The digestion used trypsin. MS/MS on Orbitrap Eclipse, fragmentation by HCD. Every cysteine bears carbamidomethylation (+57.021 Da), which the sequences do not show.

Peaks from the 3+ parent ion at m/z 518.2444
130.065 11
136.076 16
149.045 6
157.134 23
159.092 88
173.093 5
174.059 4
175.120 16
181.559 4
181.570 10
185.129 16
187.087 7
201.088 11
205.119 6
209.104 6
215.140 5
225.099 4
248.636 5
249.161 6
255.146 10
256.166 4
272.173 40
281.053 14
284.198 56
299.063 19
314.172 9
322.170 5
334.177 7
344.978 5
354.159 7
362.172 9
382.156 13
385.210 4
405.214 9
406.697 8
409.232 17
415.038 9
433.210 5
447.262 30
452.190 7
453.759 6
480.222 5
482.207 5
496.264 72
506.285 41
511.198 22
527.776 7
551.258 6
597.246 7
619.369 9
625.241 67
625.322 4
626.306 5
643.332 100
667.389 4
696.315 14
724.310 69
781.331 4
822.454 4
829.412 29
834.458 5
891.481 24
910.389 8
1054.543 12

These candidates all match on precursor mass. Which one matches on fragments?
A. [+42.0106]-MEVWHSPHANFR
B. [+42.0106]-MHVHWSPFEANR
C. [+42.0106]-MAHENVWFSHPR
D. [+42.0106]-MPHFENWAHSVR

Option C: [+42.0106]-MAHENVWFSHPR. Per candidate, the matched b and y ions number 2 for A, 2 for B, 15 for C and 2 for D.

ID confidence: very high
Ions assigned: 159.092 imm W | 174.059 b1 | 175.120 y1 | 205.119 y3(2+) | 209.104 internal AH | 225.099 internal SH | 248.636 y4(2+) | 255.146 y2-NH3 | 272.173 y2 | 322.170 y5(2+) | 354.159 a3 | 382.156 b3 | 406.697 y6-NH3(2+) | 409.232 y3 | 452.190 internal AHEN | 480.222 internal HENV | 496.264 y4 | 511.198 b4 | 597.246 a5 | 625.241 b5 | 625.322 y5-H2O | 626.306 y5-NH3 | 643.332 y5 | 696.315 a6 | 724.310 b6 | 829.412 y6 | 910.389 b7